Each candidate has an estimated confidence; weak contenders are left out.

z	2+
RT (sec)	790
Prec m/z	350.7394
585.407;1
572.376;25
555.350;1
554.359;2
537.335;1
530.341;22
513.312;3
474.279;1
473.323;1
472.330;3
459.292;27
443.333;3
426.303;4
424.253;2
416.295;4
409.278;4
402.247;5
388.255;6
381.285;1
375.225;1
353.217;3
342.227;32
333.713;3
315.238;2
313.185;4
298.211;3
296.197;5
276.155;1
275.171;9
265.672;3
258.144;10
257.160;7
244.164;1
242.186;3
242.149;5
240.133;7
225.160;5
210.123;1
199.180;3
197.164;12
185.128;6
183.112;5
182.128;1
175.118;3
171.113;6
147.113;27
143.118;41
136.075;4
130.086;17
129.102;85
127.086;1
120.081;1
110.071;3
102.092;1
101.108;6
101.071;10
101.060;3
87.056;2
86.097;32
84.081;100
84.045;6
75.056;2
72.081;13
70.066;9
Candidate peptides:
#1 KLAAGLK	0.85
#2 KIAAGLK	0.15
Mass alone cannot separate the I and L versions.
Elemental formula: C32H61N9O8
Explained intensity: 61%
Neutral mass: 699.464 Da
Fragment annotation (top candidate):
147.113  y1+
388.255  y4+
459.292  y5+
572.376  y6+
242.186  b2+
129.102  y1-H2O+
130.086  y1-NH3+
555.350  y6-NH3+
225.160  b2-NH3+
296.197  b3-NH3+
424.253  b5-NH3+
537.335  b6-NH3+
101.108  a1+
342.227  p-NH3++
242.149  internal-AGL
313.185  internal-LAAG
84.081  imm(K-NH3)
86.097  imm(L/I)

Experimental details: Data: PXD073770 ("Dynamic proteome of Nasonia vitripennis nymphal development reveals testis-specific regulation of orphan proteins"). Sampled organism(s): Nasonia vitripennis. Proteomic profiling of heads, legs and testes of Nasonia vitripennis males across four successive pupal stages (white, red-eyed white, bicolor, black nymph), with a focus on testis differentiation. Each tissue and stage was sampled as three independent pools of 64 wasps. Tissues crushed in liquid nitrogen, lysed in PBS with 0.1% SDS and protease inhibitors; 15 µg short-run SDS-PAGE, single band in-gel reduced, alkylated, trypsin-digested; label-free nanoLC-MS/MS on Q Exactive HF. Digestion enzyme: trypsin. The experiment used Q Exactive HF as its mass spectrometer.